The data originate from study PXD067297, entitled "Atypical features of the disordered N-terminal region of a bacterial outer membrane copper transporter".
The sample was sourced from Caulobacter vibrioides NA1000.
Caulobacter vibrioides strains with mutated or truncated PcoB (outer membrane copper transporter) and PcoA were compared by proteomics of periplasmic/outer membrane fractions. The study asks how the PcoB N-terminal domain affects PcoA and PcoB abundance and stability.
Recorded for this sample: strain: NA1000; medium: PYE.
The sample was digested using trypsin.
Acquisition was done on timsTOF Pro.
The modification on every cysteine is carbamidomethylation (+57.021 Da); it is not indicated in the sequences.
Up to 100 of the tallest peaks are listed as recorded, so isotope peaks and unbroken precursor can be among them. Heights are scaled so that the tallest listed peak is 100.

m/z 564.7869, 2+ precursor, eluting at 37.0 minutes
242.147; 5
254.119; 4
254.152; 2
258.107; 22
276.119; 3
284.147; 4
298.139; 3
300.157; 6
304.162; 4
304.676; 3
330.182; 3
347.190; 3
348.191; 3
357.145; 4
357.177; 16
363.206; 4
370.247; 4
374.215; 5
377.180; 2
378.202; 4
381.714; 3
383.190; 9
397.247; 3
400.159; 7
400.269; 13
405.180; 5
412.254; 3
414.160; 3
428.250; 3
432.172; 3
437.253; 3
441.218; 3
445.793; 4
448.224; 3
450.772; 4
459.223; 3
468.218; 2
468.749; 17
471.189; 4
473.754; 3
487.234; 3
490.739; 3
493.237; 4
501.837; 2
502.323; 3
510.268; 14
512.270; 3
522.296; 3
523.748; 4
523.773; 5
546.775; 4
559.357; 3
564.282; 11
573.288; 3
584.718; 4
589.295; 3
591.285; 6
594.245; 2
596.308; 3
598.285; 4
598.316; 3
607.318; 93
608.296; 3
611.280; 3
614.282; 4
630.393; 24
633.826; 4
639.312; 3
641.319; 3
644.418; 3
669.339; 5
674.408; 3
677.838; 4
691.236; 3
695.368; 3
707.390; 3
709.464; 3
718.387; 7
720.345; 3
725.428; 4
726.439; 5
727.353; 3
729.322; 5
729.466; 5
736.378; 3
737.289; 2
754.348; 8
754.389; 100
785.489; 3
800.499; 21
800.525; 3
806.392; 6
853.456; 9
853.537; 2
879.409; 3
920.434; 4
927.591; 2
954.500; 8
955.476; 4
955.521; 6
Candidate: SSTVFPFSTR
P(correct): 99%
Also possible: none in contention
Mods: none
Calculated monoisotopic mass: 1127.5611 Da
Precursor mass error: -1.7 ppm
Explained intensity: 45%
Bonds covered: 5 of 9
Cleavage: one end was not made by the enzyme
Residues the ladder does not order: F7-R10
Interpreted peaks: b3-H2O (258.11), b3 (276.12), y5 2+ (304.16), internal TVF-H2O (330.18), internal TVF (348.19), b4-H2O (357.18), y8-H2O 2+ (468.75), y4-NH3 (493.24), y4 (510.27), y9-H2O 2+ (512.27), y5 (607.32), y6-H2O (736.38), y6 (754.39), y7 (853.46), y8 (954.50)